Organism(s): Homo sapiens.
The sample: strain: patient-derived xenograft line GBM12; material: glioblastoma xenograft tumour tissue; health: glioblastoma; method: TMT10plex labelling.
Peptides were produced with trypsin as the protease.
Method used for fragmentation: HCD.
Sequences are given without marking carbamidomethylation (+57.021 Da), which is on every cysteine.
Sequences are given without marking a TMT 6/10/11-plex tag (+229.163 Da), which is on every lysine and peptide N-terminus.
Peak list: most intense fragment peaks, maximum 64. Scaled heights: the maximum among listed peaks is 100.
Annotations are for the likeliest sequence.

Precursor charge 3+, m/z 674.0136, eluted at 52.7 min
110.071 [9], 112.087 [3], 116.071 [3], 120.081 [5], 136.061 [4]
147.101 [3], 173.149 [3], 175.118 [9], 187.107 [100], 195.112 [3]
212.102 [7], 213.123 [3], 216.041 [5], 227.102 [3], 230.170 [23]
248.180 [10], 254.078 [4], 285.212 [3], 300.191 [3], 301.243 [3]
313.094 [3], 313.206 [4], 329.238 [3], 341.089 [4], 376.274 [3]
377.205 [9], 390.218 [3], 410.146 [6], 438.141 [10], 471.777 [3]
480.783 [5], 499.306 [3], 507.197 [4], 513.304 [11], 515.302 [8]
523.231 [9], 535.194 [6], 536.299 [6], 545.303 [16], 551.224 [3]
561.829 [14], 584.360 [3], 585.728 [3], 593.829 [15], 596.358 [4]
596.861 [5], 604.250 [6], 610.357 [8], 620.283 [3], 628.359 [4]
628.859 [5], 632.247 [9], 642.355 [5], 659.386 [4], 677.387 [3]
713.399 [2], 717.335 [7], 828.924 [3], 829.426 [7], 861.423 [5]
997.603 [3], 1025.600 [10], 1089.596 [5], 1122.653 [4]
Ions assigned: {"187.107": "y2", "230.170": "whole tag", "545.303": "b5(2+)", "593.829": "b6(2+)", "438.141": "internal PPY[Phospho]", "1025.600": "b5-CH4SO", "632.247": "internal PPPPY[Phospho]", "377.205": "b1", "535.194": "internal PPPY[Phospho]", "536.299": "b5-H2O(2+)", "642.355": "b7(2+)", "480.783": "b4(2+)", "216.041": "Imm-Y(ph)", "1089.596": "b5", "1122.653": "b6-CH4SO", "551.224": "internal PPY[Phospho]L", "584.360": "internal PEK", "300.191": "y3", "471.777": "b4-H2O(2+)", "713.399": "internal PEKE"}
Rank 1: M[Oxidation]PEKEPPPPY[Phospho]LPA (very strong, 99%)
Modified residues: oxidation on M1 and phosphorylation on Y10
Chemical formula: C85[13C]8H145N16[15N]2O27PS
Monoisotopic mass: 2019.0194 Da
Precursor error: -0.2 ppm
Cleavages seen: 7 of 12
Protein's organism: Homo sapiens
Observed mass: 2019.019 Da
Order not fixed by the main ion series: P2-K4, P8-Y10, P12-A13